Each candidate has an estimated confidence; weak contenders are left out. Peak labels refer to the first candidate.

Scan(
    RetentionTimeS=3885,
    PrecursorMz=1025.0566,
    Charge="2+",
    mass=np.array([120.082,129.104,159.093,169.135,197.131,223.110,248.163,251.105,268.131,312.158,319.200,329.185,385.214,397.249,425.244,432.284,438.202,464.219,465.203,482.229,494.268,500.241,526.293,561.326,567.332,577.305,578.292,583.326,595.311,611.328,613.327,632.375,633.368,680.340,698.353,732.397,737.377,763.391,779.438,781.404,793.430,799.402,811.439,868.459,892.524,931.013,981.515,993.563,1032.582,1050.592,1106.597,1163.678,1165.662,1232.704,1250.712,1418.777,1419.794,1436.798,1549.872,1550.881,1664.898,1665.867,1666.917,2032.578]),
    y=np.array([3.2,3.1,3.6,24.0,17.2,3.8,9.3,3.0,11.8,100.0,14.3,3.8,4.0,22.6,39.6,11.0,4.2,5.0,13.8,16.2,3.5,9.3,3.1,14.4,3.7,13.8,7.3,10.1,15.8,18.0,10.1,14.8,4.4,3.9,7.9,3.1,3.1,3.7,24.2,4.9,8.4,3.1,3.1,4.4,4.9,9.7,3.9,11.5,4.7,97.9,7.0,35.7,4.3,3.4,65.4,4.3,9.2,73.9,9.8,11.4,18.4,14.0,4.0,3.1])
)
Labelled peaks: 248.16 is y2, 319.20 is y3, 432.28 is y4, 561.33 is y5, 632.38 is y6, 779.44 is y7, 892.52 is y8, 993.56 is y9, 1050.59 is y10, 1163.68 is y11, 1250.71 is y12, 1436.80 is y13, 1549.87 is y14, 1664.90 is y15, 931.01 is y17(2+), 385.21 is b4, 500.24 is b5, 613.33 is b6, 799.40 is b7, 129.10 is y1-H2O, 1032.58 is y10-H2O, 1232.70 is y12-H2O, 1418.78 is y13-H2O, 268.13 is b3-H2O, 482.23 is b5-H2O, 595.31 is b6-H2O, 781.40 is b7-H2O, 981.52 is b9-H2O, 169.14 is internal PV-CO, 197.13 is internal PV, 312.16 is internal PVD, 425.24 is internal PVDI, 611.33 is internal PVDIW, 698.35 is internal PVDIWS, 120.08 is imm. F, 159.09 is imm. W, 1550.88 is y14 isotope
What it could be: {"STPVDIWSIGTIFAELATK": "secure"}
Mods: none | Elemental formula: C95H149N21O29 | Calculated monoisotopic mass: 2048.0830 Da | Error: +7.6 ppm | Intensity explained: 81% | Backbone bonds with an ion: 15 of 18 | Protein match: Cyclin-dependent kinase 1 (CDK1, P06493) | Taxon: Homo sapiens | Measured neutral mass: 2048.099 Da

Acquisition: Material from Homo sapiens was analysed. Fragmentation mode: HCD.